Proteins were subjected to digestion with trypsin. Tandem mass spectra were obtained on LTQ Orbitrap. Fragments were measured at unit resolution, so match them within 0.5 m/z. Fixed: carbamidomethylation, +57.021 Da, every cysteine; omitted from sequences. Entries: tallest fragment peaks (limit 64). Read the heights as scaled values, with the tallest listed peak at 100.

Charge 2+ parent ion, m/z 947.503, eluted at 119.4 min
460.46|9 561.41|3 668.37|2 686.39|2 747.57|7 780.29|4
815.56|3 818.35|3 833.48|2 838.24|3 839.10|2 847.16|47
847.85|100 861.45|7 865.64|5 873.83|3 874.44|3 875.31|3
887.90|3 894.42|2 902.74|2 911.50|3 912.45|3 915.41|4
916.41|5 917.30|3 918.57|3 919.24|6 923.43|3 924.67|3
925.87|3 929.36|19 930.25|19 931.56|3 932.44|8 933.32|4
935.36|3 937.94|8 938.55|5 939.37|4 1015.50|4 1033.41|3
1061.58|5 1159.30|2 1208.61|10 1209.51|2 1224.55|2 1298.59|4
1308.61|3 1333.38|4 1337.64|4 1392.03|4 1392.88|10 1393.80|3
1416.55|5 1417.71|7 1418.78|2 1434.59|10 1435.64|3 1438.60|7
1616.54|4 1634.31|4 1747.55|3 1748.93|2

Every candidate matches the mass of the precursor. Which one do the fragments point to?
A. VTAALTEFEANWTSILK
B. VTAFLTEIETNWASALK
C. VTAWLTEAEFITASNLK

VTAALTEFEANWTSILK, choice A. Matched ions (b and y): 17 for A, 4 for B and 3 for C.

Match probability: 99%
Fragment annotation: 460.46 is y(4), 561.41 is y(5), 668.37 is b(7)-H2O, 686.39 is b(7), 747.57 is y(6), 833.48 is b(8), 847.85 is y(15)(2+), 861.45 is y(7), 915.41 is y(8)-NH3, 932.44 is y(8), 933.32 is y(8) iso1, 938.55 is precursor-H2O(2+), 1015.50 is b(10)-H2O, 1033.41 is b(10), 1061.58 is y(9), 1208.61 is y(10), 1209.51 is y(10) iso1, 1337.64 is y(11), 1416.55 is b(13)-H2O, 1417.71 is b(13)-NH3, 1418.78 is b(13)-NH3 iso1, 1434.59 is b(13), 1435.64 is b(13) iso1, 1438.60 is y(12)